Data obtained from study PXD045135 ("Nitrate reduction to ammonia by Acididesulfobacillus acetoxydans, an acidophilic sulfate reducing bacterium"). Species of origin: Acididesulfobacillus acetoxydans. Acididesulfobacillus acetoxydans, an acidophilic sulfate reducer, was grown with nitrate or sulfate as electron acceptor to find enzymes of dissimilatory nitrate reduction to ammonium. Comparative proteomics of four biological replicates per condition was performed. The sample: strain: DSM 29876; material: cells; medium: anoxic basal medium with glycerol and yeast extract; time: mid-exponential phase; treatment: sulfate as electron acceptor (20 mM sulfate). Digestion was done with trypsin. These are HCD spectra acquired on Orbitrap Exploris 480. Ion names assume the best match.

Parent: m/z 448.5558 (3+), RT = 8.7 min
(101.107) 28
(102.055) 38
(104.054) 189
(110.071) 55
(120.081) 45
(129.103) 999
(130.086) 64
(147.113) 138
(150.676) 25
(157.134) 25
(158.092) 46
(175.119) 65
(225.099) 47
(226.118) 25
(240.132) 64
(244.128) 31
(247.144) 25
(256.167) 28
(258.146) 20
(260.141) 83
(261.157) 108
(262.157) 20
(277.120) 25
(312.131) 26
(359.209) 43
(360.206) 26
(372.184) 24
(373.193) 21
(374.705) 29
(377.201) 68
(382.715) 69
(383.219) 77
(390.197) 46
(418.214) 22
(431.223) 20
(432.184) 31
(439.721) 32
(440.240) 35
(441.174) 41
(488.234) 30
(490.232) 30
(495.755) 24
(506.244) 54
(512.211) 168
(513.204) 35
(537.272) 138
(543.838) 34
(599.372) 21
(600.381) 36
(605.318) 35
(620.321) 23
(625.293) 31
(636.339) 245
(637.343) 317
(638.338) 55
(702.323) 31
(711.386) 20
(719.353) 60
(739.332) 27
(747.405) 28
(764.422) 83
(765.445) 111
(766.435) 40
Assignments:
mz,ion
129.103,y1-H2O
512.211,b5
147.113,y1
377.201,y3
130.086,y1-NH3
719.353,y6
110.071,imm. H
506.244,y4
225.099,b2
441.174,b4
102.055,imm. E
605.318,y5
702.323,y6-NH3
625.293,b6
488.234,y4-H2O
101.107,imm. K
739.332,b7
312.131,b3
258.146,y2-H2O
Candidates, best first:
  SHSEALNVETEK, 99%
Calculated monoisotopic mass: 1342.6365 Da | Mass error: +6.8 ppm | Share of listed intensity explained: 44% | Bonds covered: 9 of 11 | Protein: Aspartate-semialdehyde dehydrogenase (asd, A0A8S0WH87) | Neutral mass: 1342.646 Da | Order not fixed by the main ion series: S1-H2, T10-E11